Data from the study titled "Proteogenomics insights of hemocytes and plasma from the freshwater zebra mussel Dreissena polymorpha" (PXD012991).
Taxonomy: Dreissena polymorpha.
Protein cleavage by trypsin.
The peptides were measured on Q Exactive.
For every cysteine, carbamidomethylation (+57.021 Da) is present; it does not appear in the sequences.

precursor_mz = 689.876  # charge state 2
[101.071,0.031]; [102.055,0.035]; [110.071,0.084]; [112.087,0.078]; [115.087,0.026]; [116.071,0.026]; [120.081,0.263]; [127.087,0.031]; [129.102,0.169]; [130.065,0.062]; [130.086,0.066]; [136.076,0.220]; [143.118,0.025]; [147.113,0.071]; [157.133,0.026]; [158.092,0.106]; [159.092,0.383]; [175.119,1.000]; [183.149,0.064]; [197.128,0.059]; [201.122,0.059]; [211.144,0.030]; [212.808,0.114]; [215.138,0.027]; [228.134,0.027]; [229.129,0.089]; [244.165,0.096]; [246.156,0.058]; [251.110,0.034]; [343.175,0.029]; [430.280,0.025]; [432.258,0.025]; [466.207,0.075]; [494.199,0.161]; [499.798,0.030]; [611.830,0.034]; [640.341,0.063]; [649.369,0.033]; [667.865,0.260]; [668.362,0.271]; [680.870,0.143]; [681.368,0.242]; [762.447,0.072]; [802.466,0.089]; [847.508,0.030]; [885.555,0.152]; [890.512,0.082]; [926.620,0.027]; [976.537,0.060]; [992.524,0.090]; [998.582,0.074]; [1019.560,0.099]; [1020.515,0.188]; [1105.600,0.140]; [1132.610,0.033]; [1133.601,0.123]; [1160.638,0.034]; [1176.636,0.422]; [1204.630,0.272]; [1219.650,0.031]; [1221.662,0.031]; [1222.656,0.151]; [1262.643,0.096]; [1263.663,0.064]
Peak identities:
101.071,imm Q
112.087,imm R-NH3
129.102,a2
158.092,y1-NH3
159.092,imm W
175.119,y1
197.128,internal LT-H2O
215.138,internal LT
229.129,y2-NH3
246.156,y2
343.175,b3
430.280,y4
466.207,a4
494.199,b4
611.830,y10++
640.341,y11++
680.870,precursor-H2O++
681.368,precursor-NH3++
885.555,y8
992.524,a9
1019.560,y9-NH3
1020.515,b9
1105.600,a10
1133.601,b10
1176.636,a11
1204.630,b11
1222.656,y10
1262.643,y11-NH3
Proposed peptide: VGWEQLLTAIAR with a sodium ion in place of a proton (+21.982 Da); the site is not settled (0.90)